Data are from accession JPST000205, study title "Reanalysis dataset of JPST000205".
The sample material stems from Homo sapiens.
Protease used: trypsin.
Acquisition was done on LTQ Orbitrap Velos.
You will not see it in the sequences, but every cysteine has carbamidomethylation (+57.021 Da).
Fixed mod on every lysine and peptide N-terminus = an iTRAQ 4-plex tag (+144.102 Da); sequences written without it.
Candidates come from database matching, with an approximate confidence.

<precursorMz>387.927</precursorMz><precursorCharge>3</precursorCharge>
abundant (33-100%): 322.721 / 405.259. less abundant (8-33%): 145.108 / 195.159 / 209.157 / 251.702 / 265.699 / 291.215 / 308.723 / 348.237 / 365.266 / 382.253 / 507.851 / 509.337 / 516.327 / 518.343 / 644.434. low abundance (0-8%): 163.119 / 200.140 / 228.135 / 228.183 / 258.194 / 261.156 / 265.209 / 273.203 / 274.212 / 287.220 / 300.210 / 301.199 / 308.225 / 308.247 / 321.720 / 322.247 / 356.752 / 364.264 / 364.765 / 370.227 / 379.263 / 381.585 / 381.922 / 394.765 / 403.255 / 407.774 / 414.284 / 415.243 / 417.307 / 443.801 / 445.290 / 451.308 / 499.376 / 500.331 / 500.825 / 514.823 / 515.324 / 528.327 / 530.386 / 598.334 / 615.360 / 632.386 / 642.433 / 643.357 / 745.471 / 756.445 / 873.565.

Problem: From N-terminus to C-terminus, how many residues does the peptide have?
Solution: Number of residues: 7.

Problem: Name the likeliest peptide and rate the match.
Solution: KLNIGGK (99%)

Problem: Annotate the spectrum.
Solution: b3^2 at 322.721, y3 at 405.259, prec-17^3 at 382.253, b3 at 644.434, b1^2 at 209.157, y4 at 518.343, y2 at 348.237, y1 at 291.215, tag ion at 145.108, b2^2 at 265.699, y5 at 632.386, b4^2 at 379.263, y4-18 at 500.331, y6 at 745.471, prec-18^3 at 381.922, b1 at 417.307, b5^2 at 407.774, b2 at 530.386, y5-17 at 615.360, int LN-28 at 200.140, int LN at 228.135, y1-18 at 273.203

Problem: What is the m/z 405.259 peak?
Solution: m/z 405.259 corresponds to y3, i.e. the last 3 residues (GGK), charge 1+.